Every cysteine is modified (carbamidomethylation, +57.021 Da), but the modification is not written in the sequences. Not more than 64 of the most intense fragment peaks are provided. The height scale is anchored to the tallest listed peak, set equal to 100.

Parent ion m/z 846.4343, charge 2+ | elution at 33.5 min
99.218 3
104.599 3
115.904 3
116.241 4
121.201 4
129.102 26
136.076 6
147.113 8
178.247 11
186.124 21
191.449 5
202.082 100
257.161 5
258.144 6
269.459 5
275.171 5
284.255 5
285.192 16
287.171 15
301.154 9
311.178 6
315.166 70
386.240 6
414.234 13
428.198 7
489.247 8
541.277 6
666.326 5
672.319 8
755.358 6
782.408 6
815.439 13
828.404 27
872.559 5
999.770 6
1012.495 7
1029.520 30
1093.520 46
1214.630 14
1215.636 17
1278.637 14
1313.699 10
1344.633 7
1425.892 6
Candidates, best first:
#1 SNIVGKPMAQLMM(+15.99)QK [tentative]
#2 SNIVGKPMAQLM(+15.99)MQK [tentative]
The doubt is over which residue is modified.
Organism: Prevotella intermedia
Explained peaks for the leading candidate:
147.113	y1
275.171	y2
666.326	y5
1093.520	y9
1278.637	y11
202.082	b2
315.166	b3
414.234	b4
129.102	y1-H2O
257.161	y2-H2O
258.144	y2-NH3
489.247	y4-CH4SO
1029.520	y9-CH4SO
1214.630	y11-CH4SO
1313.699	y12-CH4SO
287.171	a3
386.240	a4
186.124	internal GK
285.192	internal VGK
428.198	internal PMAQ
541.277	internal PMAQL
672.319	internal PMAQLM
1215.636	y11-CH4SO+i

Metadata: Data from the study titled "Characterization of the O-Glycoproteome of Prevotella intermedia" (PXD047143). Sample species: Prevotella intermedia ATCC 25611 = DSM 20706. Sample conditions: strain: ATCC 25611. The enzyme used for digestion was trypsin. The data come from Orbitrap Fusion Lumos.